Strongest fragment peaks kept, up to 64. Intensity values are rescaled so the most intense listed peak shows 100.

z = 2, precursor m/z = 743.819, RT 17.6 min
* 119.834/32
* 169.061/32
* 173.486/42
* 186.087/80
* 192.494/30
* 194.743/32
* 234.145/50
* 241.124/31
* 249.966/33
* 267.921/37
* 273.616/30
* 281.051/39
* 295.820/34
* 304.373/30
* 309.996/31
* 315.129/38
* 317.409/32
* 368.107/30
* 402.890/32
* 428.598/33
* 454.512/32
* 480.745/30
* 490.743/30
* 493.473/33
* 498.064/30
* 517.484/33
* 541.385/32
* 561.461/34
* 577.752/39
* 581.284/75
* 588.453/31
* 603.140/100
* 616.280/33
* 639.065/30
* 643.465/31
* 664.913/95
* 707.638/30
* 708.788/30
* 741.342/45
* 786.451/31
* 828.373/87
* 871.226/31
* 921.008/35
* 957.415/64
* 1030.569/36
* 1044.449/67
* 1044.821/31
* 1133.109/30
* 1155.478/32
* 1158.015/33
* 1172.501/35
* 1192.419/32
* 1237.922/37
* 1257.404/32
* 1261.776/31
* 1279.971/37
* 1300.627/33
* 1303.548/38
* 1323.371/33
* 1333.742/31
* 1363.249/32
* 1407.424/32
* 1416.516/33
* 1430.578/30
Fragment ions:
- 234.15: y2
- 741.34: y7
- 828.37: y8
- 957.42: y9
- 1044.45: y10
- 1172.50: y11
- 186.09: b2
- 315.13: b3
- 1155.48: y11-NH3
- 577.75: y11-H2O++
- 169.06: b2-NH3
Best match: ANEQSESGTDYASK
Probability: 0.99
Modifications: none
Chemical formula: C59H91N17O28
Calculated monoisotopic mass: 1485.6219 Da
Matched intensity: 23%
Cleavages seen: 7 of 13
Protein: Serine/threonine-protein phosphatase 2A 55 kDa regulatory subunit B (CHLRE_01g055420v5, A8JCR1)
Location: 439-452
Organism: Chlamydomonas reinhardtii

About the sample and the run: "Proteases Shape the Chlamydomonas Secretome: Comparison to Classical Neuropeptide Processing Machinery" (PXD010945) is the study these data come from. The sample derives from Chlamydomonas reinhardtii. Sample details: material: soluble secretome of mating gametes; extract: SDS-PAGE gel slice, tryptic digest. Proteins were subjected to digestion with trypsin. The instrument in this experiment was Orbitrap Fusion.